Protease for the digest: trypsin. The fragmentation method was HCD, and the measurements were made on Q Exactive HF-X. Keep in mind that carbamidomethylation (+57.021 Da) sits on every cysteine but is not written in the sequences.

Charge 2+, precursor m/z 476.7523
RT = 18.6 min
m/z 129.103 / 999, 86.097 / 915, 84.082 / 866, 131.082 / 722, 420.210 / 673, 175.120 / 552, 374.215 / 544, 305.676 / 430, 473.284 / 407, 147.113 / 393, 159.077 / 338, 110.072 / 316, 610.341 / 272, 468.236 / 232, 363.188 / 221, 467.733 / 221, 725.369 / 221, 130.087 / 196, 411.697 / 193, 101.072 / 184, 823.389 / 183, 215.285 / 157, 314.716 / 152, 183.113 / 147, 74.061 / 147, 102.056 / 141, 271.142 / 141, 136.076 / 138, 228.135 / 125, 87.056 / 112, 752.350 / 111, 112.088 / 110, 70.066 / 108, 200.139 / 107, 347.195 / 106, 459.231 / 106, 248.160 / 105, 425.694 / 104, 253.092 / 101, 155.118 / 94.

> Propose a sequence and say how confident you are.
INDHVAQR (prob. 99%)

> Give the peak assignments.
m/z 86.10: Imm-L/I
m/z 87.06: Imm-N
m/z 101.07: Imm-Q
m/z 110.07: Imm-H
m/z 112.09: Imm-R-NH3
m/z 175.12: y1
m/z 200.14: a2
m/z 228.14: b2
m/z 253.09: internal DH
m/z 305.68: y5++
m/z 363.19: y6++
m/z 374.22: y3
m/z 411.70: y7-NH3++
m/z 420.21: y7++
m/z 468.24: precursor-NH3++
m/z 473.28: y4
m/z 610.34: y5
m/z 725.37: y6

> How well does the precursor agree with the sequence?
Expected m/z 476.7516; deviation +1.5 ppm.

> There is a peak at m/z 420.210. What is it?
Peak m/z 420.210 -> y7++: the last 7 residues (NDHVAQR), charge 2+.

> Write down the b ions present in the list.
b2.